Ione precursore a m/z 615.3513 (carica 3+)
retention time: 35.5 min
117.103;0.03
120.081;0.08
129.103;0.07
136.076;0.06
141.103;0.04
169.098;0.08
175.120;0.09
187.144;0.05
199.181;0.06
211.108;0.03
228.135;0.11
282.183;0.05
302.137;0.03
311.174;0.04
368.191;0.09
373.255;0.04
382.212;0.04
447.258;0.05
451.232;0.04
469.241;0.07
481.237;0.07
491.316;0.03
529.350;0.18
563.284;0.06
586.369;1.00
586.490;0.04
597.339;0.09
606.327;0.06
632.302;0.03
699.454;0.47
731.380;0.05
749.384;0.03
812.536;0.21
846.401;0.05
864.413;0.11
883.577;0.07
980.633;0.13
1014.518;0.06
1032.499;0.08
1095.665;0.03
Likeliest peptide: VQTAYSVDPALIGGVVVR (confidence 0.99)
Modifications: none
Formula: C83H138N22O25
Calculated monoisotopic mass: 1843.0203 Da
Error: +6.4 ppm
Matched intensity: 78%
Bond coverage: 11 of 17
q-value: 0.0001
Neutral mass: 1843.032 Da
Order not shown by the fragments: V1-Q2, T3-Y5, S6-V7, G14-V15
Annotated peaks: y1 at 175.120, y3 at 373.255, y5 at 529.350, y6 at 586.369, y7 at 699.454, y8 at 812.536, y9 at 883.577, y10 at 980.633, y11 at 1095.665, b2 at 228.135, b5 at 563.284, b7 at 749.384, b8 at 864.413, b10 at 1032.499, b2-NH3 at 211.108, b3-H2O at 311.174, b4-H2O at 382.212, b6-H2O at 632.302, b7-H2O at 731.380, b8-H2O at 846.401, PA-CO internal at 141.103, PA internal at 169.098, PAL internal at 282.183, SVD internal at 302.137, Imm-Y at 136.076

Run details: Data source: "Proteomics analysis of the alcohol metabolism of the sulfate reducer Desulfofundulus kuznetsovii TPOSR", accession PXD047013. The sample was taken from Desulfofundulus sp. TPOSR. Experimental condition: strain: TPOSR (DSM 110707); genome: GCF_011393055.1; material: cells; treatment: lactate (20 mM) as electron donor; time: mid-exponential phase. Proteolytic enzyme: trypsin. Note that the data were acquired on Orbitrap Exploris 480 with HCD fragmentation.